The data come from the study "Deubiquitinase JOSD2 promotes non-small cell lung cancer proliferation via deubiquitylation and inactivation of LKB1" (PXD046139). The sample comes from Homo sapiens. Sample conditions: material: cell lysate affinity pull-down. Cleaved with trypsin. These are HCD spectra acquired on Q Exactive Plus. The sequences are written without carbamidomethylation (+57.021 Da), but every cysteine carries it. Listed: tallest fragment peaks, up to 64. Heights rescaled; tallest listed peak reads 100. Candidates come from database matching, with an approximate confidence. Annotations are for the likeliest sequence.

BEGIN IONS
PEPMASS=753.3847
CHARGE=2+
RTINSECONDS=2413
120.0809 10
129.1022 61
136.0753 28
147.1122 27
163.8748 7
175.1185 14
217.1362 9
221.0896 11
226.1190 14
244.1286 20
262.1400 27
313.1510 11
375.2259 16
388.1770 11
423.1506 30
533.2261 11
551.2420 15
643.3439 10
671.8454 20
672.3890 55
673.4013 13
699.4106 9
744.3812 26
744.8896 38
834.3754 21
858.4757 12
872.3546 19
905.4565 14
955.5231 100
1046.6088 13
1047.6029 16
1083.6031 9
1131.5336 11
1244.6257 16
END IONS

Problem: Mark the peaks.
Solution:
mz,ion
147.1122,y1 +K
262.1400,y2 +D
375.2259,y3 +L
672.3890,y6 +PSL
858.4757,y7 +W
955.5231,y8 +P
1083.6031,y9 +K
643.3439,y11++ +SD
671.8454,y12++ +G
221.0896,b2 +YG
423.1506,b4 +SD
551.2420,b5 +K
834.3754,b7 +PW
1131.5336,b10 +PSL
1244.6257,b11 +L
129.1022,y1-H2O
244.1286,y2-H2O
533.2261,b5-H2O
744.3812,parent-H2O++
136.0753,immonium Y
744.8896,parent-H2O++ isotope

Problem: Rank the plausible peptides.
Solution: YGSDKPWPSLLDK
Certainty: near certain

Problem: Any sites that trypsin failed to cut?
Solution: The peptide contains none.